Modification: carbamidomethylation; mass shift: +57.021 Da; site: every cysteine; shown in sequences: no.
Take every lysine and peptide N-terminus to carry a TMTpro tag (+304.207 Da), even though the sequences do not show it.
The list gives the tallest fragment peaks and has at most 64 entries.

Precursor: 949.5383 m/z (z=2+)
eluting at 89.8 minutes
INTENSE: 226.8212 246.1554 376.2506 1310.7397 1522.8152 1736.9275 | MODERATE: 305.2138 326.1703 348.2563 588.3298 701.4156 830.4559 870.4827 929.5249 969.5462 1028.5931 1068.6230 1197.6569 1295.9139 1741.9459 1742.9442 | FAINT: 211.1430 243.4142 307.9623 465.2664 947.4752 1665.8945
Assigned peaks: 246.1554: y2, 870.4827: y7, 969.5462: y8, 1068.6230: y9, 1197.6569: y10, 1310.7397: y11, 1522.8152: y13, 376.2506: b1, 588.3298: b3, 701.4156: b4, 830.4559: b5, 929.5249: b6, 1028.5931: b7, 348.2563: a1, 211.1430: int(PL), 326.1703: int(PDI), 305.2138: whole tag
Peptide call: APDIEVVPLIWDAR
Confidence in the match: very high, 99%
Chemical formula: C82[13C]7H141N19[15N]2O24; Precursor mass error: -0.7 ppm; Share of listed intensity explained: 62%; Backbone bonds with an ion: 7 of 13; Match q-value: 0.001; Order not fixed by the main ion series: P2-D3, P8-D12, A13-R14

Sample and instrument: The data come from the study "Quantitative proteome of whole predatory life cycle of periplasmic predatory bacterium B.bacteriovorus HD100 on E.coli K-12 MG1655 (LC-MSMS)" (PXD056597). Sample species: Bdellovibrio bacteriovorus HD100. Sample conditions: strain: HD100 and K-12 MG1655; material: cell pellet; genotype: wild type; medium: Ca/HEPES buffer. The digesting enzyme was trypsin. The peptides were measured on Orbitrap Fusion Lumos.